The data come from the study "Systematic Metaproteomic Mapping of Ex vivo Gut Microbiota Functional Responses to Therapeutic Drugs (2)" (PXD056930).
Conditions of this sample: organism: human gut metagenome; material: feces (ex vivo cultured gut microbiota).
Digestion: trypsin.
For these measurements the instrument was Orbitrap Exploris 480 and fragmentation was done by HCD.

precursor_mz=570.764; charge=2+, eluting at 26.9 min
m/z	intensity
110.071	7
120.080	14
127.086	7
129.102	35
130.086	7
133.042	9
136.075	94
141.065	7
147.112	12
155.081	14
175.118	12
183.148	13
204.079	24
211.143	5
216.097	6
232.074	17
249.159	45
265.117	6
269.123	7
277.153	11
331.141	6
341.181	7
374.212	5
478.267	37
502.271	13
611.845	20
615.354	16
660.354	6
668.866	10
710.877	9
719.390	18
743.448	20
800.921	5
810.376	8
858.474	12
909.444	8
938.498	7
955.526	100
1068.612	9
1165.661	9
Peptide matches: {"C[+57.0215]AVEMANFAK": "probable"}
PTMs: carbamidomethylation on C1; Theoretical neutral mass: 1139.5104 Da; Matched intensity: 21%; Bond coverage: 3 of 9; Residues the ladder does not order: C1-A2, E4-A9
Peak labels: 120.080: imm(F) | 129.102: y1-H2O | 130.086: y1-NH3 | 133.042: a1 | 147.112: y1 | 204.079: a2 | 232.074: b2 | 331.141: b3 | 810.376: y7 | 909.444: y8